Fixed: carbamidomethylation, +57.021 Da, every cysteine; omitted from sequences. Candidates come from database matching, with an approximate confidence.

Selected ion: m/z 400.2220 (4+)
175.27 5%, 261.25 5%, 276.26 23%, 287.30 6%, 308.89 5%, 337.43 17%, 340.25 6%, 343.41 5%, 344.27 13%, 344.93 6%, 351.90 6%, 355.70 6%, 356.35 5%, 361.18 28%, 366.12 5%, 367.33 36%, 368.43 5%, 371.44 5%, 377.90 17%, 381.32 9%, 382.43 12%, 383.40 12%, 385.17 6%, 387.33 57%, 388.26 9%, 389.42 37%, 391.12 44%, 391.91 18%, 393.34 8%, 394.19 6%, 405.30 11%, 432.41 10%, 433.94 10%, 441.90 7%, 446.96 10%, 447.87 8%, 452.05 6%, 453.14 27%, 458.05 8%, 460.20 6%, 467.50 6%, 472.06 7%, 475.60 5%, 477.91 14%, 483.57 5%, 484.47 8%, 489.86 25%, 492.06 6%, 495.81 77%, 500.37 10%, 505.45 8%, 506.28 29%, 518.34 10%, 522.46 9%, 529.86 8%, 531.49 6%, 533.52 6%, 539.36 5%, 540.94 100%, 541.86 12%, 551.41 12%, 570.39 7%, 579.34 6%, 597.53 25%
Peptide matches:
1) IKTGPFIHDAIETR (0.99)
Modifications: none
Intensity explained: 36%
Cleavages seen: 9 of 13
Neutral mass: 1596.859 Da
Peak annotations: b10++ at 540.94 | y13+++ at 495.81 | y12+++ at 453.14 | b11++ at 597.53 | y2 at 276.26 | b9+++ at 337.43 | y8++ at 477.91 | y9++ at 551.41 | y3 at 405.30 | y4-H2O at 500.37 | y4 at 518.34 | y1 at 175.27

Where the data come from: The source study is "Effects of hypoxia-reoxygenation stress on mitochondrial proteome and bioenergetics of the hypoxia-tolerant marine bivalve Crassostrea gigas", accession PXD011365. The origin of the sample is Magallana gigas. Experimental condition: material: gill mitochondria; extract: phosphoprotein-enriched mitochondrial proteins. Proteins were subjected to digestion with trypsin. Fragment tolerance: 0.5 m/z.